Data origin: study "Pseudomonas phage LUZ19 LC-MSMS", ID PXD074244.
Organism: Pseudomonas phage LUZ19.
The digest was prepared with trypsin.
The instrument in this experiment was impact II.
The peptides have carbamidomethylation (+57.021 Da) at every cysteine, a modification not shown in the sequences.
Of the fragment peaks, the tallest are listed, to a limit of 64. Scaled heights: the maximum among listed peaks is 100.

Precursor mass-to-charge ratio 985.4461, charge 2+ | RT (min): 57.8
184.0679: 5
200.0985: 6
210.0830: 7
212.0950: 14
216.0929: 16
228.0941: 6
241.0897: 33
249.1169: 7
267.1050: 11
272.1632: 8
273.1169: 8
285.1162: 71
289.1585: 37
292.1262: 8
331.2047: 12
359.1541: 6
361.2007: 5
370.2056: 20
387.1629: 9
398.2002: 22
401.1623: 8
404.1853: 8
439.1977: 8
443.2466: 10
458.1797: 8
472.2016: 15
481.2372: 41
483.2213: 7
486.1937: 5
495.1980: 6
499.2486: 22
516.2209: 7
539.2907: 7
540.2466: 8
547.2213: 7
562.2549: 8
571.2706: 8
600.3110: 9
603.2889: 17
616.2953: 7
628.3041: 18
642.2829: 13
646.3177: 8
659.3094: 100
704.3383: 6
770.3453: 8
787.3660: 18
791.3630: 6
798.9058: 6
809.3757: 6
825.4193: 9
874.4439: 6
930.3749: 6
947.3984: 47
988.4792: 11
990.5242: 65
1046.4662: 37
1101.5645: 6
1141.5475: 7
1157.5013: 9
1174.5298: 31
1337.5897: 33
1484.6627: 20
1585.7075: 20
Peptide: GTAM[+15.9949]EYAELYHEIDGVR - 90%
Mods: oxidation on M4 | Molecular formula: C85H128N22O30S | Precursor error: -5.6 ppm | Cleavages seen: 4 of 16 | Protein match: Head-tail connector protein (gp30, A9J7B4) | Location: 209-225 | Organism: Pseudomonas phage | Residues the ladder does not order: G1-E8, H11-D14, G15-R17
Fragment matches:
331.20 y3
988.48 y8
825.42 y7
1101.56 y9